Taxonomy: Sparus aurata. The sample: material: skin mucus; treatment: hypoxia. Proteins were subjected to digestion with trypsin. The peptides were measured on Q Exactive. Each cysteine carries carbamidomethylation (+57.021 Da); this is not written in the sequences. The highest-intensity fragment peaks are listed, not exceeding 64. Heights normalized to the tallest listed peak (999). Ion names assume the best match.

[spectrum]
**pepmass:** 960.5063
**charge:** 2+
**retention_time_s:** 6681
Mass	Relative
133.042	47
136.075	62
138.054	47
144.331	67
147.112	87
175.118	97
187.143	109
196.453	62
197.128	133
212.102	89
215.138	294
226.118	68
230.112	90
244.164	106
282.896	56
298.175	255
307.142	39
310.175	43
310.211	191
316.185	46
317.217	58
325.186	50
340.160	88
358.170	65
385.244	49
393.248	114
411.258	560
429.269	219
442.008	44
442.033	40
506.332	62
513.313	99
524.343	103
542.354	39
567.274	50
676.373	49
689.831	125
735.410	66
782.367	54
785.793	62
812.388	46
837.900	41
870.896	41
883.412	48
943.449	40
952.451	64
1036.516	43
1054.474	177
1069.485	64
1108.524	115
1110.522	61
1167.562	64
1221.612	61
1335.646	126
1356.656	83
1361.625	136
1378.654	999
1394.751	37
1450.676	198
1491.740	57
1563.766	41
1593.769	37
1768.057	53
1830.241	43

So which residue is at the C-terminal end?
Lysine [K].

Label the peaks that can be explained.
147.112: y1 | 310.175: y2 | 567.274: y4 | 782.367: y6 | 883.412: y7 | 1054.474: y9 | 1167.562: y10 | 1378.654: y12 | 689.831: y12^2+ | 1491.740: y13 | 215.138: b2 | 429.269: b4 | 542.354: b5 | 1361.625: y12-17 | 197.128: b2-18 | 310.211: b3-18 | 411.258: b4-18 | 524.343: b5-18 | 187.143: a2 | 212.102: internal PN | 298.175: internal TLT-18 | 316.185: internal TLT | 325.186: internal IPN | 136.075: immonium Y

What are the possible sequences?
ITLTIPNLGNTSQQEYK 99%
Probably co-isolated: AGTQIDNIEEDFRDGLK (2+, m/z 960.97): 230.112: b3 | 317.217: y3 | 358.170: b4 | 735.410: y6 | 1108.524: y9 | 1221.612: y10 | 1335.646: y11 | 1450.676: y12 | 1563.766: y13